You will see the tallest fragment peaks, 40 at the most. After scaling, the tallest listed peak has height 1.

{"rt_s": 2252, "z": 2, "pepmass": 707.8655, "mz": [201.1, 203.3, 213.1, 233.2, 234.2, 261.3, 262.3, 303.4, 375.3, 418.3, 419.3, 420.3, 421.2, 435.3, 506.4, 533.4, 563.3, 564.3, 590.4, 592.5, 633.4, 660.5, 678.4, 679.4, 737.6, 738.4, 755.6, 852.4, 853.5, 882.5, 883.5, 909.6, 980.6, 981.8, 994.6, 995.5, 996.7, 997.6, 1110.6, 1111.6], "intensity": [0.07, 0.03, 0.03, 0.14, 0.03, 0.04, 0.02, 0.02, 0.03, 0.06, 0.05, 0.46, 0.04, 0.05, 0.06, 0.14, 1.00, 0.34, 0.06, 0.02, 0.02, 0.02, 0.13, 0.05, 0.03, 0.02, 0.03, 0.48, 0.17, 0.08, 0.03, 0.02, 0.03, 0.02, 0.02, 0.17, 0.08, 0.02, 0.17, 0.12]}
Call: (+304.21)-DLGFN(+0.98)GAPYR
Posterior probability: 99%
Molecular formula: C57[13C]7H95N16[15N]O19
Theoretical neutral mass: 1413.7195 Da
Error: -2.2 ppm
Intensity explained: 77%
Backbone bonds with an ion: 7 of 9
From protein: FACT complex subunit (Supt16h, D4A4J0)
Peaks accounted for:
y3	435.3
y4	506.4
y5	563.3
y6	678.4
y8	882.5
y9	995.5
b1	420.3
b2	533.4
b3	590.4
b5	852.4
b6	909.6
b7	980.6
y3-17	418.3
b1+i	421.2
y5+i	564.3
y6+i	679.4
b5+i	853.5
y8+i	883.5
b7+i	981.8

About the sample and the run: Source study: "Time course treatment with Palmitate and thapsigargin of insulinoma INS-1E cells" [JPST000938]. Sample from Rattus rattus. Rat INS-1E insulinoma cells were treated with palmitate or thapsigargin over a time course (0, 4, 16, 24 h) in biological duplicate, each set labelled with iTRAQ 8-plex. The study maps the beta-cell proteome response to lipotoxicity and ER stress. Conditions of this sample: material: INS-1E insulinoma cells; strain: INS-1E. The digestion used trypsin. Precursors were fragmented using CID; instrument: LTQ Orbitrap Velos. Fragment masses are of low resolution, good to about 0.5 m/z.